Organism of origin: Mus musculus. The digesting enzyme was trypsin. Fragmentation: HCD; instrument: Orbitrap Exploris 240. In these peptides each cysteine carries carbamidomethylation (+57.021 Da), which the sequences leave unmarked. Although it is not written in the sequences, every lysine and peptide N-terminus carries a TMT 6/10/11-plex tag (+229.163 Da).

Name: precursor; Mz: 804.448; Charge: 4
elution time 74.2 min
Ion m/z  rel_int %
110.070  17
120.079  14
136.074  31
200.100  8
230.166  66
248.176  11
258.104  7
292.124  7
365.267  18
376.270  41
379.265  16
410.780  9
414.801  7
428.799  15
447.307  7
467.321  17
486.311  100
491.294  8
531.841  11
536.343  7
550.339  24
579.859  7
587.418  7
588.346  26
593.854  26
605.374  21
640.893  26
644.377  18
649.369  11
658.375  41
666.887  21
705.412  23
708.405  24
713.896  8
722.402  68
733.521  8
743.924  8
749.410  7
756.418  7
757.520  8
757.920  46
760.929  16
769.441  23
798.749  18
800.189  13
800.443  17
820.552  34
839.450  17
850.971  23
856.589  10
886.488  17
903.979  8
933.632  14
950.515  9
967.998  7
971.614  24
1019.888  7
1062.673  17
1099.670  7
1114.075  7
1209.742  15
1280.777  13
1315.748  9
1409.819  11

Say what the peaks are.
- 376.270: y1 +K
- 733.521: y2 +K
- 820.552: y3 +S
- 410.780: y3^2
- 933.632: y4 +I
- 467.321: y4^2
- 1062.673: y5 +E
- 531.841: y5^2
- 1209.742: y6 +F
- 605.374: y6^2
- 1280.777: y7 +A
- 640.893: y7^2
- 1409.819: y8 +E
- 705.412: y8^2
- 769.441: y9^2 +Q
- 850.971: y10^2 +Y
- 886.488: y11^2 +A
- 950.515: y12^2 +Q
- 587.418: b1 +K
- 757.520: b3 +GI
- 379.265: b3^2
- 856.589: b4 +V
- 428.799: b4^2
- 971.614: b5 +D
- 486.311: b5^2
- 1099.670: b6 +Q
- 550.339: b6^2
- 593.854: b7^2 +S
- 1315.748: b8 +Q[Deamidated]
- 658.375: b8^2
- 722.402: b9^2 +Q
- 757.920: b10^2 +A
- 839.450: b11^2 +Y
- 967.998: b13^2 +QE
- 760.929: y9-17^2
- 1114.075: y15-17^2
- 649.369: b8-18^2
- 713.896: b9-17^2
- 749.410: b10-17^2
- 800.189: precursor-17^4
- 200.100: internal QA
- 258.104: internal Q[Deamidated]Q
- 292.124: internal YQ
- 120.079: F immonium
- 136.074: Y immonium
- 230.166: intact tag
- 800.443: precursor-17^4 M+1

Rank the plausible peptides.
KGIVDQSQ[Deamidated]QAYQEAFEISKK (99%)

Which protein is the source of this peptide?
14-3-3 protein zeta/delta (Ywhaz, P63101), residues 139 to 158.

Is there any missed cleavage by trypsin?
Yes, 2: after K1 and K19.

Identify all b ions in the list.
b1, b3, b4, b5, b6, b7, b8, b9, b10, b11 and b13.